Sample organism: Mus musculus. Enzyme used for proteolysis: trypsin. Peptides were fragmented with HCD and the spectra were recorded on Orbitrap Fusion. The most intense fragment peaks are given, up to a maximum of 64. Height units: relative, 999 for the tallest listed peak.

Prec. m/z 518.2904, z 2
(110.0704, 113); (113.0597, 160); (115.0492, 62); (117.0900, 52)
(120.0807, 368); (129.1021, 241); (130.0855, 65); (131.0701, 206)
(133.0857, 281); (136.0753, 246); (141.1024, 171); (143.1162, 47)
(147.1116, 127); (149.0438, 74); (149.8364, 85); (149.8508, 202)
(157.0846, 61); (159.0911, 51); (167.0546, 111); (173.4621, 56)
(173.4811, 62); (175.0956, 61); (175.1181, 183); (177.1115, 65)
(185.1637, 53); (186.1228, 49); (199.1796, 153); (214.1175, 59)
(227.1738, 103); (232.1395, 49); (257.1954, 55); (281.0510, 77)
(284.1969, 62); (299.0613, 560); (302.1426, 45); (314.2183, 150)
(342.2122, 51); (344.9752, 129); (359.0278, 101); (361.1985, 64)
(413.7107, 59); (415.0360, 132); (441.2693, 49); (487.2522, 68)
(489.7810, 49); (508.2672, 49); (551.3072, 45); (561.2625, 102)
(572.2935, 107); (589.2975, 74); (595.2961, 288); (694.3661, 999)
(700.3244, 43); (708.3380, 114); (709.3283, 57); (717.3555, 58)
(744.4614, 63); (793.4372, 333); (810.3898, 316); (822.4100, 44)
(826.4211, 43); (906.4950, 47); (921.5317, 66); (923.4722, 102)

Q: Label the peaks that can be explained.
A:
120.0807,immonium F
159.0911,immonium W
175.1181,y1
314.2183,a2
342.2122,b2
361.1985,y2
508.2672,y3
595.2961,y4
694.3661,y5
793.4372,y6

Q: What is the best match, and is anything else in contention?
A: K(gg)VVSFWR - 99%

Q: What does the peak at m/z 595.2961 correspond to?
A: Ion y4 is the peak at m/z 595.2961: the last 4 residues (SFWR), charge 1+.

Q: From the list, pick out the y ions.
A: y1, y2, y3, y4, y5 and y6.

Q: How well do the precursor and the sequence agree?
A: Calculated m/z 518.2904 implies an error of +0.1 ppm.